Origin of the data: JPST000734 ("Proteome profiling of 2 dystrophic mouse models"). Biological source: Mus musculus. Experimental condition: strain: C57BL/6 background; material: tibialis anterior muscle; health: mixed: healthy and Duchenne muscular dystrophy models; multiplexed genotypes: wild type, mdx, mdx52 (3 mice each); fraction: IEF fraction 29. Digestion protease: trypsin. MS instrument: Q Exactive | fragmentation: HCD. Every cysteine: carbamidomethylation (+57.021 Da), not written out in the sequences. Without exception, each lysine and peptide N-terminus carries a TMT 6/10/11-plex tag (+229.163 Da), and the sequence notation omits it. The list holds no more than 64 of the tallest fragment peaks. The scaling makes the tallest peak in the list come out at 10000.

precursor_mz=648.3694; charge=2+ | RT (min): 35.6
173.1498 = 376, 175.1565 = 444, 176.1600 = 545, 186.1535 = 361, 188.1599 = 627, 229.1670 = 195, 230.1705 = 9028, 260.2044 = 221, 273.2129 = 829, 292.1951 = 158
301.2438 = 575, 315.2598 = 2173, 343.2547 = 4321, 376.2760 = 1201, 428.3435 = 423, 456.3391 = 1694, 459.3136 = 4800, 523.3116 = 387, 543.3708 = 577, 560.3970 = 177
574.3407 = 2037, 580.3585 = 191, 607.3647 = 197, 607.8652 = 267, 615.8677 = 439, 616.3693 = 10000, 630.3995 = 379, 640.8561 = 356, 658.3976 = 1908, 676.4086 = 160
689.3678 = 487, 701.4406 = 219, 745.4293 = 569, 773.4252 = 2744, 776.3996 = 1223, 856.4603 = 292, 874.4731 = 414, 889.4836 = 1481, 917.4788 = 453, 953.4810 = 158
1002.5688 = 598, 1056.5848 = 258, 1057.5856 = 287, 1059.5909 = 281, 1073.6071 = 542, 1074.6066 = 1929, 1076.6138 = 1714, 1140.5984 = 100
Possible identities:
1) LLSDDM[+15.9949]K	almost certain
Calculated mass: 1294.7208 Da; Explained intensity: 78%; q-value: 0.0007; Protein match: Long-chain-fatty-acid--CoA ligase 6 (Acsl6, Q91WC3); Residues: 350-356; Measured neutral mass: 1294.724 Da
Fragment assignments: y1 at 376.2760, y2 at 523.3116, y6 at 953.4810, b1 at 343.2547, b2 at 456.3391, b3 at 543.3708, b4 at 658.3976, b5 at 773.4252, y2-CH4SO at 459.3136, y3-CH4SO at 574.3407, y4-CH4SO at 689.3678, y5-CH4SO at 776.3996, y6-CH4SO at 889.4836, b6-CH4SO at 856.4603, a1 at 315.2598, a2 at 428.3435, a4 at 630.3995, a5 at 745.4293, prec-CH4SO++ at 616.3693, whole tag at 230.1705